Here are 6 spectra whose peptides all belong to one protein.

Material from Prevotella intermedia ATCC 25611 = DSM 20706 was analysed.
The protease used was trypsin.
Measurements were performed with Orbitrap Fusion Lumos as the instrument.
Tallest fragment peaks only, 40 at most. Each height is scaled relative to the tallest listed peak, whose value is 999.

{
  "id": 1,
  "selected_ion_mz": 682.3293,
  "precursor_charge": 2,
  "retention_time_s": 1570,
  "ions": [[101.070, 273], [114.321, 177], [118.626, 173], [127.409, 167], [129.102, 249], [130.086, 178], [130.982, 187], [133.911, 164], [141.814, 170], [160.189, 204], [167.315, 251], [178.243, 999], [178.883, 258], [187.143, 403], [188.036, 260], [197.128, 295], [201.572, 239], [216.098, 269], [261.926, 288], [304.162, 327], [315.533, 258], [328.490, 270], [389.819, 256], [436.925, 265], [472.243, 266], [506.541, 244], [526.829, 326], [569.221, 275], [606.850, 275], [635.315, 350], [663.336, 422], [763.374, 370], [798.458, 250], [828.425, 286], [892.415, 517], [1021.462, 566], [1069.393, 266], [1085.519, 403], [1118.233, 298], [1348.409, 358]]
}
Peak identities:
101.070	imm(Q)
187.143	a2
197.128	b2-H2O
304.162	y2
472.243	b4
635.315	y5
763.374	y6
828.425	y7-CH4SO
892.415	y7
1021.462	y8
1085.519	y9-CH4SO
Peptide: LTQEEQALM(+15.99)ER
Assignment confidence: high
Could also be: nothing close

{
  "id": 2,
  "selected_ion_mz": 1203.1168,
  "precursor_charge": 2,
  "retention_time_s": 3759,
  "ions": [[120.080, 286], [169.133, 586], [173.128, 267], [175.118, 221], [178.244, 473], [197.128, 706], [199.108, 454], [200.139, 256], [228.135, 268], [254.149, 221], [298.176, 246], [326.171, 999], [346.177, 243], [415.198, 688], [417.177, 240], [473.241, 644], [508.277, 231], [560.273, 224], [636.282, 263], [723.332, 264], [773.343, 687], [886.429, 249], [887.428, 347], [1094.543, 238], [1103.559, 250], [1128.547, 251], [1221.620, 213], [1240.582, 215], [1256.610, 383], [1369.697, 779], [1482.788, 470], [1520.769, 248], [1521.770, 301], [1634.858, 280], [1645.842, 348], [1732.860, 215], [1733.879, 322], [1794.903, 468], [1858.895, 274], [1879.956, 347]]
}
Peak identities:
120.080	imm(F)
173.128	a2
298.176	b3
326.171	internal PVE
473.241	internal PVEF
508.277	b5-H2O
560.273	internal PVEFS
636.282	y6
723.332	internal PVEFSY
773.343	y7
886.429	y8
1094.543	y19-NH3 2+
1128.547	y10
1256.610	y11
1369.697	y12
1482.788	y13
1645.842	y14
1732.860	y15
1733.879	y15 isotope
1879.956	y16
Peptide: SLPVEFSYIIQELLHESSADK
Assignment confidence: high
Could also be: nothing close

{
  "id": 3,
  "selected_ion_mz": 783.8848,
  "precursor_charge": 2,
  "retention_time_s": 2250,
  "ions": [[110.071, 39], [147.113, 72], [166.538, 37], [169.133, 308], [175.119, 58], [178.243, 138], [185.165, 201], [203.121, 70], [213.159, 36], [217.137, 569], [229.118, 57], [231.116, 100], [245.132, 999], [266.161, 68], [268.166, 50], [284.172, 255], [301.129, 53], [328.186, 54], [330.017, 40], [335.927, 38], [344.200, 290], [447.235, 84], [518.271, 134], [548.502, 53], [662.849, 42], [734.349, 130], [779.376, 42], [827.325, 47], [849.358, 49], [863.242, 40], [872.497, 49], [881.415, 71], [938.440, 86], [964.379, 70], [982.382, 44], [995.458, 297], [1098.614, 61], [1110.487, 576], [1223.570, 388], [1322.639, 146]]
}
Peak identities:
110.071	imm(H)
147.113	y1
185.165	internal VI-CO
203.121	internal MV-CO
213.159	internal VI
217.137	a2
229.118	internal ID
231.116	internal MV
245.132	b2
266.161	y2-H2O
284.172	y2
301.129	internal YH
328.186	internal VID
344.200	b3
447.235	y3
518.271	y4
734.349	y6
881.415	y7
938.440	y8
995.458	y9
1110.487	y10
1223.570	y11
1322.639	y12
Peptide: LMVIDGGFSEAYHK
Assignment confidence: high
Could also be: nothing close

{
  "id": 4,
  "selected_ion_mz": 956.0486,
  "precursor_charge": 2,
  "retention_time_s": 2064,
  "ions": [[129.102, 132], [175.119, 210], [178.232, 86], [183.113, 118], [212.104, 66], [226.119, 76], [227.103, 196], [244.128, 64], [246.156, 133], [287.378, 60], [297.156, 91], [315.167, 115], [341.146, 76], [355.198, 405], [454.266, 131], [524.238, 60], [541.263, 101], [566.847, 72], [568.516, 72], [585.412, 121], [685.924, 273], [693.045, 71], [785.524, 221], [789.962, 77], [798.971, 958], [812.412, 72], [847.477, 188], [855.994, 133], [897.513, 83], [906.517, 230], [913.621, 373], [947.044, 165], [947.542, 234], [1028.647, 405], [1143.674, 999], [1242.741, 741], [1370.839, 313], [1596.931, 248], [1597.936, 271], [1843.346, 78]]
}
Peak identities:
175.119	y1
183.113	b2-H2O
212.104	internal NP
227.103	internal PE
244.128	internal DK
246.156	y2
297.156	b3-H2O
315.167	b3
341.146	internal NPE
355.198	internal PEK
454.266	internal PEKV
524.238	b5-NH3
541.263	b5
585.412	y5
685.924	y12 2+
785.524	y7
789.962	y14-H2O 2+
798.971	y14 2+
847.477	y15-NH3 2+
855.994	y15 2+
897.513	y16-H2O 2+
906.517	y16 2+
913.621	y8
947.044	p-H2O 2+
947.542	p-NH3 2+
1028.647	y9
1143.674	y10
1242.741	y11
1370.839	y12
1596.931	y14
1597.936	y14 isotope
Peptide: VTNPEKVDDKSILLIAR
Assignment confidence: high
Could also be: nothing close

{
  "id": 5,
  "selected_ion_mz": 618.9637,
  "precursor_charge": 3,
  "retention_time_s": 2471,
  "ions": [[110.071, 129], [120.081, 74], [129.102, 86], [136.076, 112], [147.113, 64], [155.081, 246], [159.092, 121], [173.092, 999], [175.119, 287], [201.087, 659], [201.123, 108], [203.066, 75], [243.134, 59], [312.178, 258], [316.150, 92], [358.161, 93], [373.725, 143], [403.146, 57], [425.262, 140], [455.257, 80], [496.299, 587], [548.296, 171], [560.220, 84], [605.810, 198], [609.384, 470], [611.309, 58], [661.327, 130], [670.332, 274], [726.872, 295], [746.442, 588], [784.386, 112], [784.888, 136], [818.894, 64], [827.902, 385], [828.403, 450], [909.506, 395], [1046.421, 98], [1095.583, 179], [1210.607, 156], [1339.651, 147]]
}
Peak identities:
110.071	imm(H)
136.076	imm(Y)
159.092	imm(W)
173.092	a2
175.119	y1
201.087	b2
203.066	internal SD
243.134	internal IE
312.178	y2
316.150	internal SDI
358.161	internal DIE
373.725	y6 2+
403.146	b4
425.262	y3
455.257	y7 2+
496.299	y4
548.296	y8 2+
605.810	y9 2+
609.384	y5
661.327	y10-H2O 2+
670.332	y10 2+
726.872	y11 2+
746.442	y6
784.386	y12 2+
784.888	y12 2+ isotope
818.894	y13-H2O 2+
827.902	y13 2+
828.403	y13 2+ isotope
909.506	y7
1095.583	y8
1210.607	y9
1339.651	y10
Peptide: AESDIEDWYHIAIHR
Assignment confidence: high
Could also be: nothing close

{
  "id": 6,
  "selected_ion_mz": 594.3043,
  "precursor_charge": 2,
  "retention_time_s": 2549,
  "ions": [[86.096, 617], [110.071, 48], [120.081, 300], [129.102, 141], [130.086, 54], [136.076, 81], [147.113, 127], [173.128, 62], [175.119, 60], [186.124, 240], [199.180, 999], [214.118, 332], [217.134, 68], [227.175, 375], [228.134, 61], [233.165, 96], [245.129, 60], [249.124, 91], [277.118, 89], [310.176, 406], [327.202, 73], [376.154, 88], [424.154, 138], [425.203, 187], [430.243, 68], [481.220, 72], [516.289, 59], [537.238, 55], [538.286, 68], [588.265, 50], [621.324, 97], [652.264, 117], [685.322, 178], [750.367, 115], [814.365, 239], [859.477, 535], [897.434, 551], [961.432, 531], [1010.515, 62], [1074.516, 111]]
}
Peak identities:
86.096	imm(L/I)
120.081	imm(F)
129.102	y1-H2O
130.086	y1-NH3
136.076	imm(Y)
147.113	y1
199.180	a2
227.175	b2
249.124	internal FE-CO
277.118	internal FE
310.176	y2
376.154	internal M(+15.99)ID
424.154	internal FEM(+15.99)
425.203	y3
481.220	y7 2+
537.238	internal LFEM(+15.99)
538.286	y4
621.324	y5-CH4SO
685.322	y5
750.367	y6-CH4SO
814.365	y6
897.434	y7-CH4SO
961.432	y7
1010.515	y8-CH4SO
1074.516	y8
Peptide: LLFEM(+15.99)IDYK
Assignment confidence: high
Could also be: nothing close

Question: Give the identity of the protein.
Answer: Fructose-1,6-bisphosphatase class 3 (fbp, A0A2D3L4N5).

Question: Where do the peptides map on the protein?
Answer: AESDIEDWYHIAIHR (107-121), SLPVEFSYIIQELLHESSADK (141-161), VTNPEKVDDKSILLIAR (294-310), LLFEMIDYK (339-347), LTQEEQALMER (376-386), LMVIDGGFSEAYHK (565-578).

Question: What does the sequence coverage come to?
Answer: 13% (87 of 670 residues).